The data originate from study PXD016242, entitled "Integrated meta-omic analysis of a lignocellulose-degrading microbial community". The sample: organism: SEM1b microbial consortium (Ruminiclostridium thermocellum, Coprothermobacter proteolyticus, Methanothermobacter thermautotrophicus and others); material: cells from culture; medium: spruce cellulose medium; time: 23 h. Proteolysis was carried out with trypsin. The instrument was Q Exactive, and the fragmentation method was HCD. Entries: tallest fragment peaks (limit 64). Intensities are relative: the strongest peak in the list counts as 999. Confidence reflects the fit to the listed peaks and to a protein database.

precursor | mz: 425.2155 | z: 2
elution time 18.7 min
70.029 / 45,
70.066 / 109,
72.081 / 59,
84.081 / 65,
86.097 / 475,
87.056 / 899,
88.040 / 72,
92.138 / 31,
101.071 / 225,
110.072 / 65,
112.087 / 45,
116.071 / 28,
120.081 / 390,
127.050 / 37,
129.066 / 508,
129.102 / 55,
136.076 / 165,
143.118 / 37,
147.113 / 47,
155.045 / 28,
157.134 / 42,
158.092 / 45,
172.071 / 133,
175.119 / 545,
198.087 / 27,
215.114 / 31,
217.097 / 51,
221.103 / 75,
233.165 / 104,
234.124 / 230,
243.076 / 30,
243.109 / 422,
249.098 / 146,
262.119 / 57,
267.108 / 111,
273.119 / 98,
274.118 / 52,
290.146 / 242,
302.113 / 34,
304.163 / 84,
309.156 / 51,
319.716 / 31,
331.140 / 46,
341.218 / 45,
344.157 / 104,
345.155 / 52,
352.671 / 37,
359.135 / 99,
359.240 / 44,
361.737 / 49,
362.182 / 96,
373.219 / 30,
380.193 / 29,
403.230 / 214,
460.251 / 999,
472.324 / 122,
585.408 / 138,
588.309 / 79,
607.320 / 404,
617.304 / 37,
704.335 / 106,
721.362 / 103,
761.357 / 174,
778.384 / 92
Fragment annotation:
86.097 immonium L/I
87.056 immonium N
88.040 immonium D
101.071 a2
112.087 immonium R-NH3
120.081 immonium F
129.066 b2
158.092 y1-NH3
172.071 internal-GN
175.119 y1
215.114 a3
234.124 internal-NF-CO
243.109 b3
262.119 internal-NF
273.119 y2-NH3
290.146 y2
304.163 y5++
352.671 y6-NH3++
403.230 y3
460.251 y4
607.320 y5
704.335 y6-NH3
721.362 y6
761.357 y7-NH3
778.384 y7
Top hit: AGNFGIDR
Estimated probability: 99%
PTMs: none | Explained intensity: 73% | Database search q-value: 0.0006 | Source protein: Flagellar hook protein FlgE (Cthe_0474, A3DCN3) | Protein's organism: Acetivibrio thermocellus | Precursor neutral mass: 848.416 Da